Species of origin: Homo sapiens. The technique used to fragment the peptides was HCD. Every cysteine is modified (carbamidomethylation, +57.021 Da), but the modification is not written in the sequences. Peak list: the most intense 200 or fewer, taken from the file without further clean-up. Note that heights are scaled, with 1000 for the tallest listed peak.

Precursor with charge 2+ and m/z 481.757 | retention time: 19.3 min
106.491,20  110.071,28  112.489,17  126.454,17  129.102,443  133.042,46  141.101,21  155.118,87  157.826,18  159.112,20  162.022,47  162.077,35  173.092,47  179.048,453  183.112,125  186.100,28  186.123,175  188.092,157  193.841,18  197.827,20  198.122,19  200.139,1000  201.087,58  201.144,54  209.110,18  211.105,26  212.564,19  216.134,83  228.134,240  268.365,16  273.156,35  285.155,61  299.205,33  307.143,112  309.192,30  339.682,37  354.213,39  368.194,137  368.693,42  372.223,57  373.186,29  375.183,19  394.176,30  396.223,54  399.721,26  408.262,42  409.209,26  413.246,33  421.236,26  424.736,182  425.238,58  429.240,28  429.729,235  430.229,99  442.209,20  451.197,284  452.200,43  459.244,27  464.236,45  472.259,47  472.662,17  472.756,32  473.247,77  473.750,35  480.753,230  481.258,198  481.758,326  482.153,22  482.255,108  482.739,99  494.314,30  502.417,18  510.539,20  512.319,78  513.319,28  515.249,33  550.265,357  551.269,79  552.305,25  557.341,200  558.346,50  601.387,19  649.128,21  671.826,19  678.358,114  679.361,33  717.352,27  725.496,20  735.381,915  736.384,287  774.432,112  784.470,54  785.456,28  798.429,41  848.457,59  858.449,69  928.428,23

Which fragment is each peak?
179.048 is y1 +C | 307.143 is y2 +K | 394.176 is y3 +S | 451.197 is y4 +G | 550.265 is y5 +V | 678.358 is y6 +K | 339.682 is y6++ | 735.381 is y7 +G | 368.194 is y7++ | 848.457 is y8 +L | 424.736 is y8++ | 228.134 is b2 +NL | 285.155 is b3 +G | 413.246 is b4 +K | 512.319 is b5 +V | 784.470 is b8 +GSK | 211.105 is b2-NH3 | 396.223 is b4-NH3 | 198.122 is b4-H2O++ | 200.139 is a2 | 473.247 is p-NH3++ | 481.758 is p++ | 186.123 is internal GK | 216.134 is internal SK | 273.156 is internal GSK | 299.205 is internal LGK | 372.223 is internal KVGS | 133.042 is Imm-C(cam) | 201.144 is a2 isotope | 368.693 is y7++ isotope | 425.238 is y8++ isotope | 452.200 is y4 isotope | 473.750 is p-NH3++ isotope | 482.255 is p++ isotope | 513.319 is b5 isotope | 551.269 is y5 isotope | 679.361 is y6 isotope | 736.384 is y7 isotope

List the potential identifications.
NLGKVGSKC [confident]

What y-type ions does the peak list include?
y1, y2, y3, y4, y5, y6, y7 and y8.

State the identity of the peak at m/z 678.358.
Ion y6 is the peak at m/z 678.358: the last 6 residues (KVGSKC), charge 1+.

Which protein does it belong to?
Albumin (ALB, P02768), residues 453 to 461.